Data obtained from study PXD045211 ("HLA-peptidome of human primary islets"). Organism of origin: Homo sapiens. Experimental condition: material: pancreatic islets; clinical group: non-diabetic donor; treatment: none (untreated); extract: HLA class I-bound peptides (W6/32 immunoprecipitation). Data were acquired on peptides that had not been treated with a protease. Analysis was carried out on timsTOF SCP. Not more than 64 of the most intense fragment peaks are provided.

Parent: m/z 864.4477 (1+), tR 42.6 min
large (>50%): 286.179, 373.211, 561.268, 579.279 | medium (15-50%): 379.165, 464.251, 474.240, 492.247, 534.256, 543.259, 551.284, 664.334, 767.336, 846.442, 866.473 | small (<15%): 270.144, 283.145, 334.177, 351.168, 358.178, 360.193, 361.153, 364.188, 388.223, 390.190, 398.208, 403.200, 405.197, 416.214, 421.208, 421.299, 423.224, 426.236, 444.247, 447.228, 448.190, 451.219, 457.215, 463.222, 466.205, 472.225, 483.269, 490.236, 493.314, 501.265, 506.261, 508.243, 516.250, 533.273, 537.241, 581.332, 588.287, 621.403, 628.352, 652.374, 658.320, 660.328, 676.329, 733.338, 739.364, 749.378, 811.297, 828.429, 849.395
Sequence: SLYGASPGL (prob. 99%)
PTMs: none; Elemental formula: C39H61N9O13; Calculated monoisotopic mass: 863.4389 Da; Bonds covered: 7 of 8; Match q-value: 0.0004; Neutral mass: 863.440 Da; Order not fixed by the main ion series: S1-L2
Marked peaks: 579.279 b6, 286.179 y3, 561.268 b6-H2O, 373.211 y4, 664.334 y7, 492.247 b5, 551.284 a6, 464.251 a5, 379.165 internal YGAS, 474.240 b5-H2O, 846.442 p-H2O, 501.265 y6, 364.188 b3, 421.208 b4, 676.329 b7, 733.338 b8, 444.247 y5, 658.320 b7-H2O, 403.200 b4-H2O, 426.236 y5-H2O, 334.177 internal LYG, 483.269 y6-H2O